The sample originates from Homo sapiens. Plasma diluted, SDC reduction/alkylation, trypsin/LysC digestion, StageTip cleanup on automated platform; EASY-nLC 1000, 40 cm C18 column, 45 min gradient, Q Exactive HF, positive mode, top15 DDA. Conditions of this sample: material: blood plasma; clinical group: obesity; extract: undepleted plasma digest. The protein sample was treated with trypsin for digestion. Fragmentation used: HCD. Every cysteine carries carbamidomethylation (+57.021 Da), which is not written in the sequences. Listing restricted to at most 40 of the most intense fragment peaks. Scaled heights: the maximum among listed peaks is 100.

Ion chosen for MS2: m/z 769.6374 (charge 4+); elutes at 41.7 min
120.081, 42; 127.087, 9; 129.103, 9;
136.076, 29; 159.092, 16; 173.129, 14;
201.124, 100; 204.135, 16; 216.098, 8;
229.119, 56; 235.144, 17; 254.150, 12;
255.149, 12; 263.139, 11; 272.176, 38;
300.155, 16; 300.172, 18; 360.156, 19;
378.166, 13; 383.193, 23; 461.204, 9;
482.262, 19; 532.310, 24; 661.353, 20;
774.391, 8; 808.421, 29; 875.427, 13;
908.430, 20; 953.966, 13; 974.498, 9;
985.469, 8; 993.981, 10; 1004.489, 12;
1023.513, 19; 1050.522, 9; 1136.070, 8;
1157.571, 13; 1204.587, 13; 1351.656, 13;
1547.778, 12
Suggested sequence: DLATVYVDVLK(+43.01)DSGRDYVSQFEGSALGK [0.90]
Modifications: carbamylation on K11 | Monoisotopic mass: 3074.5197 Da | Cleavages seen: 11 of 27 | Source protein: Apolipoprotein A-I (APOA1, P02647) | Precursor neutral mass: 3074.520 Da
Identified fragments: 120.08 (immonium F); 129.10 (y1-H2O); 136.08 (immonium Y); 201.12 (a2); 204.14 (y2); 216.10 (SQ internal); 229.12 (b2); 235.14 (VY-CO internal); 263.14 (VY internal); 300.16 (b3); 378.17 (YVD internal); 383.19 (b4-H2O); 482.26 (b5-H2O); 532.31 (y6); 661.35 (y7); 808.42 (y8); 908.43 (y17^2+); 985.47 (y18-NH3^2+); 993.98 (y18^2+); 1023.51 (y10); 1050.52 (y19^2+); 1157.57 (y21^2+)